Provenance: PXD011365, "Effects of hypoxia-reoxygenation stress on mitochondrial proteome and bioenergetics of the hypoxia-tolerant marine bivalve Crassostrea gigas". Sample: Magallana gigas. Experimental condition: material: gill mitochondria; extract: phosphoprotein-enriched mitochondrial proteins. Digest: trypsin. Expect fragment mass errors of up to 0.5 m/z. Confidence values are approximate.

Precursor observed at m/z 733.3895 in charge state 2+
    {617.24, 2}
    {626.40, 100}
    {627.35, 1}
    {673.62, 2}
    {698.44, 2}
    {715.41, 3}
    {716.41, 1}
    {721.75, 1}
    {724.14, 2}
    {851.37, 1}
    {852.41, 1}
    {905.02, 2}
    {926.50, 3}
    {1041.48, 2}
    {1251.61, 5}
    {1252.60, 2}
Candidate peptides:
1) TIPIDGDLFAFTR - 0.90
Molecular formula: C68H104N16O20
Calculated mass: 1464.7613 Da
Share of listed intensity explained: 84%
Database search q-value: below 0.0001
Neutral mass: 1464.764 Da
Order not shown by the fragments: T1-I2, P3-D5, G6-R13
Labelled peaks: 926.50 y8+, 1251.61 y11+, 626.40 y11++, 1252.60 y11+ isotope